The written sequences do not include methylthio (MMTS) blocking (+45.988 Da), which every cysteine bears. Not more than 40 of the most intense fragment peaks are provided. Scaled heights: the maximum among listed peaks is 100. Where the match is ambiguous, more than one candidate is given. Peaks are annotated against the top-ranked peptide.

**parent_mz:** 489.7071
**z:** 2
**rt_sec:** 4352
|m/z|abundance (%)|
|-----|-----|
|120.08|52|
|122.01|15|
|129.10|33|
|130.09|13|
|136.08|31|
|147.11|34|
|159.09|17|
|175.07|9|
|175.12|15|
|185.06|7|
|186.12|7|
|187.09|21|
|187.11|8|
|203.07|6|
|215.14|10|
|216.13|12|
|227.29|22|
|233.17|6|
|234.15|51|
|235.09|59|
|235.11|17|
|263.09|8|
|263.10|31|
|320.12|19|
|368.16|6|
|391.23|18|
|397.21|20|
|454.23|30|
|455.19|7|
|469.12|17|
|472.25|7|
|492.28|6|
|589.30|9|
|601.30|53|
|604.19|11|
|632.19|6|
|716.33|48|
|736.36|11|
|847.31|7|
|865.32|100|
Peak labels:
147.11: y1
234.15: y2
397.21: y3
454.23: y4
601.30: y5
716.33: y6
865.32: y7
263.09: b2
129.10: y1-H2O
130.09: y1-NH3
216.13: y2-H2O
847.31: y7-H2O
235.09: a2
235.11: int DF-CO
263.10: int DF
320.12: int DFG
368.16: int FGY
455.19: int FGYS
469.12: int CDFG
120.08: Imm-F
136.08: Imm-Y
Interpretation: ICDFGYSK (confidence 99%)
Observed mass: 977.400 Da | Order not fixed by the main ion series: none

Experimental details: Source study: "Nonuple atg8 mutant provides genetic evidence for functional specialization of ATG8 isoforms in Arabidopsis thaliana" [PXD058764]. organism=Arabidopsis thaliana. Conditions of this sample: strain: Col-0; material: seedlings, 7-day-old; extract: streptavidin pull-down of biotinylated proteins, on-bead trypsin digest. The sample was digested using trypsin. Spectra were recorded on Orbitrap Exploris 480 using HCD fragmentation.